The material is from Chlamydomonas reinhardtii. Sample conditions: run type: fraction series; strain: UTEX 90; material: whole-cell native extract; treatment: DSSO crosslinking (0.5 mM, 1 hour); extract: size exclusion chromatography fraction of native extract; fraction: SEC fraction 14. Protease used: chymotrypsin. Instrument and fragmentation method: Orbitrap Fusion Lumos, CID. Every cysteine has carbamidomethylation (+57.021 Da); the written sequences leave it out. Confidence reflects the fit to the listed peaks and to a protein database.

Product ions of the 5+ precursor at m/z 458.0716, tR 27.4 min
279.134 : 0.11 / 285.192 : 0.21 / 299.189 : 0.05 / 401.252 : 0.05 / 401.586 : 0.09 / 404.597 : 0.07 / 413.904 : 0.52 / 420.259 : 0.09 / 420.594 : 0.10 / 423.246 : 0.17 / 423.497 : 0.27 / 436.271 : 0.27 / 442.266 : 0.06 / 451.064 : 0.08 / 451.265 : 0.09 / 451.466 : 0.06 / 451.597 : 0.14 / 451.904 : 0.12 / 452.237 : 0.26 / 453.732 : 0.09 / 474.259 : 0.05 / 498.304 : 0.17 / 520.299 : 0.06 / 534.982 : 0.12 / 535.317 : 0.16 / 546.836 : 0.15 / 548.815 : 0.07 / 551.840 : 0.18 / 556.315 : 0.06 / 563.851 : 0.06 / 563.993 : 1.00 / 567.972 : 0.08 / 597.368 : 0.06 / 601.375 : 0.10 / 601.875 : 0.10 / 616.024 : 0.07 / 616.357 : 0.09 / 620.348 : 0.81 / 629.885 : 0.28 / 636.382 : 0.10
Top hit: KIAQGVSGAVKDKGSIRKTVPF
Reliability: 0.60
Other possibilities: none
Assignments: y15^3+ at 534.982 | y16^3+ +S at 563.993 | y18^3+ +GV at 616.024 | b5 at 498.304 | b6 +V at 597.368 | b6^2+ at 299.189 | y15^3+ iso1 at 535.317 | y18^3+ iso1 at 616.357